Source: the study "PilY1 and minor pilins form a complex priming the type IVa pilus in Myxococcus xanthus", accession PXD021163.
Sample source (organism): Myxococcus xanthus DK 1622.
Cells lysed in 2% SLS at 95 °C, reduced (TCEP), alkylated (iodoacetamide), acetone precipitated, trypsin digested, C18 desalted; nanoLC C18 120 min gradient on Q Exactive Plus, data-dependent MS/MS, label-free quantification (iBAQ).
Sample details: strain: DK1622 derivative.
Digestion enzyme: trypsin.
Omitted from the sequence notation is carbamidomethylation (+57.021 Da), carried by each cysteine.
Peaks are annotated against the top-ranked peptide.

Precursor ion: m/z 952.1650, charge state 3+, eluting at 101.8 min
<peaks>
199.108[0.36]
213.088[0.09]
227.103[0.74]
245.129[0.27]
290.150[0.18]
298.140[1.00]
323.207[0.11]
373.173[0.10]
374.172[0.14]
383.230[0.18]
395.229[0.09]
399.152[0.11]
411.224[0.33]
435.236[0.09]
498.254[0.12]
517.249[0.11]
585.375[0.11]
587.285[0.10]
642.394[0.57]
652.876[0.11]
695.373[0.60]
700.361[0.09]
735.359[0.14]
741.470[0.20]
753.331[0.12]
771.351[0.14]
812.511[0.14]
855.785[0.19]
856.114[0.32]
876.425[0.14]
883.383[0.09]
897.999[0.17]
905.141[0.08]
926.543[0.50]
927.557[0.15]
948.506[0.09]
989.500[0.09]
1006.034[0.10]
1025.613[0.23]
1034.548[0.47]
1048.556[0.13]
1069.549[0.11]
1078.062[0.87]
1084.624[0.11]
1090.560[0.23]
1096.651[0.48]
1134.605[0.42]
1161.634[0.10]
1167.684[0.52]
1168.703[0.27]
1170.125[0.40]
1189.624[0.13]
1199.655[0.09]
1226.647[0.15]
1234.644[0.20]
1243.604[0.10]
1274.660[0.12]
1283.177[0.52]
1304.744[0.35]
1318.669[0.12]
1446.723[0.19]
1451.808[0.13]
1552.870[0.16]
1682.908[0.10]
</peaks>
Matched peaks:
mz,ion
298.14,internal PEA
1078.06,y21²⁺
227.10,internal PE
642.39,y6
1167.68,y12
1283.18,y25²⁺
926.54,y9
1096.65,y11
1034.55,y20²⁺
1134.61,y22²⁺
1170.13,y23²⁺
199.11,internal PE-CO
1304.74,y13
411.22,internal PEAL
856.11,y25³⁺ isotope
245.13,internal FP
1025.61,y10
741.47,y7
1234.64,y24²⁺
855.79,y25³⁺
290.15,b3
898.00,y17²⁺
1552.87,y15
374.17,internal FPE
1451.81,y14
498.25,internal PEALS
1274.66,y25-NH3²⁺
1069.55,y21-NH3²⁺
585.38,y5
652.88,y13²⁺
1006.03,y19²⁺
587.29,b6
700.36,b7
First choice: AAFPEALSGTDLETFHAAVNAVGPSLIR (0.99)
PTMs: none
Source protein: Metal-dependent carboxypeptidase (MXAN_5988, Q1CZQ0)
Residues: 319-346
Order not fixed by the main ion series: A1-F3, T10-D11, L12-E13, N20-A21, P24-R28